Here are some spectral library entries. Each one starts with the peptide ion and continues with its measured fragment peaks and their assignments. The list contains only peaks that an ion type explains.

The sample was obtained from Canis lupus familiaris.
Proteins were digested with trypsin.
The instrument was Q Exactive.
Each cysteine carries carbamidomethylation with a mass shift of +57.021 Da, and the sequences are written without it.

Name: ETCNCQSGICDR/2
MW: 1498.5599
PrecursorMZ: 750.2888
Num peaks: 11
133.043 44 imm C(cam)
175.119 23 y1
213.087 14 b2-H2O
275.081 18 int. CN
373.116 17 b3-H2O
450.177 100 y3
620.285 70 y5
707.319 99 y6
835.379 48 y7
995.409 58 y8
1109.447 20 y9
How sure: almost certain

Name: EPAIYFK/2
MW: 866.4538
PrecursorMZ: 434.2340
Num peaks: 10
120.080 17 imm F
129.102 44 y1-H2O
130.086 42 y1-NH3
136.075 37 imm Y
147.113 88 y1
209.092 51 b2-H2O
294.181 99 y2
457.244 100 y3
570.331 17 y4
641.368 45 y5
How sure: almost certain

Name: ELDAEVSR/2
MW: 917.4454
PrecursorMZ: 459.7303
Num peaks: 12
159.076 37 int. DA-CO
175.119 41 y1
187.072 7 int. DA
215.139 73 a2
225.123 21 b2-H2O
262.151 42 y2
340.150 42 b3-H2O
361.219 75 y3
472.251 47 y4-H2O
490.261 64 y4
561.302 56 y5
676.327 100 y6
How sure: almost certain